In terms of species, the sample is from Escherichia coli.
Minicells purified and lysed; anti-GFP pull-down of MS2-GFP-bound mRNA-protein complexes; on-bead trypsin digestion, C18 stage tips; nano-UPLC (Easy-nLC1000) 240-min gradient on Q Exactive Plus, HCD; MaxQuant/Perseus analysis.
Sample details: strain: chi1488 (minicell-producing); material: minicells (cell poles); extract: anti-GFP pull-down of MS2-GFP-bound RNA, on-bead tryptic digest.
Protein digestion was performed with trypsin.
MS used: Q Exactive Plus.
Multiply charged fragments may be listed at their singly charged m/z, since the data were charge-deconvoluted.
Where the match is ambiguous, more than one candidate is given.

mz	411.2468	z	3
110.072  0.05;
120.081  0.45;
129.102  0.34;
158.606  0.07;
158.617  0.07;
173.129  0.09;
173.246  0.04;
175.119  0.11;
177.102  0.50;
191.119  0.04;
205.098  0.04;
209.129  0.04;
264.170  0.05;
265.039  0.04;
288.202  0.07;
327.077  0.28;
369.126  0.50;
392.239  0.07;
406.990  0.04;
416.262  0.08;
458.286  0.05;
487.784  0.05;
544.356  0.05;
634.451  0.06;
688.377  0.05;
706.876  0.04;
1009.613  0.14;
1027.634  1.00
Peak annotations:
ion	m/z
y1	175.119
y2	288.202
y3	416.262
y4	544.356
y8	1027.634
y9 3+	392.239
b2	205.098
b6	688.377
y4-NH3 2+	264.170
a2	177.102
imm. F	120.081
Proposed peptide: GFIRVDKQLR (99%)
Modifications: none; Precursor mass error: -0.9 ppm; Matched intensity: 56%; Bond coverage: 6 of 9; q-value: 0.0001; From protein: Dihydrolipoyl dehydrogenase (lpdA, P0A9P2); Organism: Escherichia coli